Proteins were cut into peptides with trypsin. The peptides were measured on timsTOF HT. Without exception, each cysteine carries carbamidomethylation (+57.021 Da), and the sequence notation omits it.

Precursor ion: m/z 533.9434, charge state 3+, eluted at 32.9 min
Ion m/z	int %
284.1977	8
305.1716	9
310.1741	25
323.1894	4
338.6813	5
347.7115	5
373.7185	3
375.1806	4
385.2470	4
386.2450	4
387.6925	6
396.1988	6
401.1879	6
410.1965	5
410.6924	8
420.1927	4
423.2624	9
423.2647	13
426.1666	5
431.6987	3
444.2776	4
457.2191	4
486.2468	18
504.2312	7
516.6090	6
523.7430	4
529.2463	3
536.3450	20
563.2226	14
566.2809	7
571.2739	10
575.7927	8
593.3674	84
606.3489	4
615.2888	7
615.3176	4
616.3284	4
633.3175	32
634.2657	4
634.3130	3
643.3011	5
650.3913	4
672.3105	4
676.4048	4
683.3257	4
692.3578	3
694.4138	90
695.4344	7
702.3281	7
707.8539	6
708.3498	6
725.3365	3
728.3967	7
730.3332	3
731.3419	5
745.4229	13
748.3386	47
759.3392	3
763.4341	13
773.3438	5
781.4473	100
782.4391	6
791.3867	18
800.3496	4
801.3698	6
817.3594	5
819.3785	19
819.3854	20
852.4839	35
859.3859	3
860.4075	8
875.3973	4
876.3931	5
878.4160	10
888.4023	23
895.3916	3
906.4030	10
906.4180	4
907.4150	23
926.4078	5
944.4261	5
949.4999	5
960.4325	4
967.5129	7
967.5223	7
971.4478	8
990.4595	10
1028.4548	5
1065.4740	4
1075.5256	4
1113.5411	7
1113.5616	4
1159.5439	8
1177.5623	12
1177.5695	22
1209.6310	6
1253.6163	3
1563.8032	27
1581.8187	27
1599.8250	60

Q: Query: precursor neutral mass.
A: A neutral mass of 1598.808 Da follows from (m/z − 1.00728) × 3.

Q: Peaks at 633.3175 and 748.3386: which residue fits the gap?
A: They sit 115.0211 apart, and that matches aspartate (D) (residue mass 115.0269).

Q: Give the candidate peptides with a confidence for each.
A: GKHYFDASTGLLYK
Confidence in the match: 99%

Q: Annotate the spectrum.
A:
284.1977  int(GLL)
305.1716  b3-H2O
310.1741  y2
347.7115  y6²⁺
385.2470  int(TGLL)
401.1879  b7-H2O²⁺
410.1965  b7²⁺
423.2624  y3
426.1666  int(YFD)
486.2468  b4
504.2312  b9²⁺
523.7430  b10-H2O²⁺
536.3450  y4
563.2226  int(HYFD)
593.3674  y5
633.3175  b5
676.4048  y6-H2O
694.4138  y6
707.8539  y12²⁺
708.3498  y12²⁺+i
730.3332  b6-H2O
748.3386  b6
763.4341  y7-H2O
781.4473  y7
791.3867  a7
801.3698  b7-H2O
819.3785  b7
852.4839  y8
878.4160  a8
888.4023  b8-H2O
906.4030  b8
949.4999  y9-H2O
967.5129  y9
1159.5439  b11-H2O
1177.5623  b11
1599.8250  p

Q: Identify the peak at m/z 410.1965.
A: The identity of the m/z 410.1965 peak is b7²⁺: the first 7 residues (GKHYFDA), charge 2+.

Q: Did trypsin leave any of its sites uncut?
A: Missed cleavage count: 1; located after K2.

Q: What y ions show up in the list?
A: y2, y3, y4, y5, y6, y7, y8, y9 and y12.